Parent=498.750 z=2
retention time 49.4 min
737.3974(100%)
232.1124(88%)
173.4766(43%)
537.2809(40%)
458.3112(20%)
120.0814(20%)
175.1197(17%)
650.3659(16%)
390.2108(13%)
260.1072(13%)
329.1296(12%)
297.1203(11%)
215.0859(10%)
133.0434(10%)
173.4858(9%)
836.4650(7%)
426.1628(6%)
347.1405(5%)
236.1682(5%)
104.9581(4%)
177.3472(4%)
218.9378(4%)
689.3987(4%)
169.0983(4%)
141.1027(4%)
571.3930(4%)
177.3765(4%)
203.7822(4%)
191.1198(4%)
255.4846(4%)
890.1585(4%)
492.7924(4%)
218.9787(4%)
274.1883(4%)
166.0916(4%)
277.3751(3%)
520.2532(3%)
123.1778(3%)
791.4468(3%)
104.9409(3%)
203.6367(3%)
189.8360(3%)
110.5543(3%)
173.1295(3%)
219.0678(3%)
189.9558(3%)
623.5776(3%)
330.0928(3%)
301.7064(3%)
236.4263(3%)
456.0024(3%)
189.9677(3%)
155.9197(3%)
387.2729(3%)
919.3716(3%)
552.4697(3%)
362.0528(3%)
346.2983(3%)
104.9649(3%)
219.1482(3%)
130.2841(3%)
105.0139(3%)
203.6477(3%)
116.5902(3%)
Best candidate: C(cam)VSIFGSAR, 99%
Modified residues: carbamidomethylation on C1 | Formula: C42H69N13O13S | Theoretical neutral mass: 995.4859 Da | Intensity explained: 58% | Observed mass: 995.485 Da
Explained peaks: 737.3974 y7, 232.1124 a2, 537.2809 y5, 120.0814 Imm-F, 175.1197 y1, 650.3659 y6, 390.2108 y4, 260.1072 b2, 329.1296 b3-H2O, 133.0434 a1, 836.4650 y8, 347.1405 b3, 520.2532 y5-NH3

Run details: Source organism: Nitratidesulfovibrio vulgaris str. Hildenborough. The sample: strain: Hildenborough DSM 644; material: whole cell pellet; treatment: no sulfamethoxazole; dose: 0 µM; medium: hydrogen, acetate, sulfate; time: day 31, late stationary phase; extract: tryptic digest of crude extract. Proteolysis: trypsin. Run on Orbitrap Fusion, fragmented with HCD.